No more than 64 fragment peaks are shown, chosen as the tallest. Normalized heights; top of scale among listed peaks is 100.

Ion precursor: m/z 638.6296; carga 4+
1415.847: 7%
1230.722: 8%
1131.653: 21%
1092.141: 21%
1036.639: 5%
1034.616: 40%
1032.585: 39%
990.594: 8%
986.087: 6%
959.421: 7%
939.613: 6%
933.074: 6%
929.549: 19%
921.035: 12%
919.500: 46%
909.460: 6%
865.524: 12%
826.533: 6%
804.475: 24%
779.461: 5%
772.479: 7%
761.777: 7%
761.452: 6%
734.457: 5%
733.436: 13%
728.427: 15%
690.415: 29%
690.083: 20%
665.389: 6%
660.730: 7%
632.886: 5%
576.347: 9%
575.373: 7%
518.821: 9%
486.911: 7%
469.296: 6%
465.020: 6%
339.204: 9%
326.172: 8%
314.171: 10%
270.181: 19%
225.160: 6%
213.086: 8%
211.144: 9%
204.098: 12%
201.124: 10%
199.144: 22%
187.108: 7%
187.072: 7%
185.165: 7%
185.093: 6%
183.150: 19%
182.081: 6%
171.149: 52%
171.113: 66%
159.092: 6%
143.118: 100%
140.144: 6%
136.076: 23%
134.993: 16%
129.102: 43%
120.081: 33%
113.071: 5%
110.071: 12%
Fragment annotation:
- 204.098: y2
- 733.436: y6
- 804.475: y7
- 919.500: y8
- 1032.585: y9
- 1131.653: y10
- 1230.722: y11
- 1415.847: y13
- 865.524: y16^2+
- 929.549: y17^2+
- 986.087: y18^2+
- 1034.616: y19^2+
- 690.083: y19^3+
- 1092.141: y20^2+
- 728.427: y20^3+
- 761.452: y21^3+
- 171.113: b2
- 270.181: b3
- 187.072: y2-NH3
- 921.035: y17-NH3^2+
- 143.118: a2
- 171.149: int. VV-CO
- 183.150: int. PI-CO
- 185.093: int. DP-CO
- 187.108: int. SV
- 199.144: int. VV
- 211.144: int. PI
- 213.086: int. DP
- 314.171: int. VVD
- 326.172: int. DPI
- 339.204: int. PIQ
- 120.081: immonium F
- 690.415: y19^3+ iso1
Candidate: AVVVDPIQSVKGKVVIDAFRLINA [almost certain]
Modifications: none; Precursor error: -0.2 ppm; Matched intensity: 73%; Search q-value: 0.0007; Protein's organism: Homo sapiens; Neutral mass: 2550.489 Da; Residues whose order the peaks leave open: A1-V2, S9-K11, G12-K13, F19-I22, N23-A24

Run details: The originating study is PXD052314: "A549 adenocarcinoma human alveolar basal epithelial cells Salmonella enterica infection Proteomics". The study covers Escherichia coli and Homo sapiens. Sample details: strain: A549; material: cells. Was there a digestion step? No, the peptides were measured without protease treatment. Fragment spectra were generated by HCD and measured on Orbitrap Exploris 480.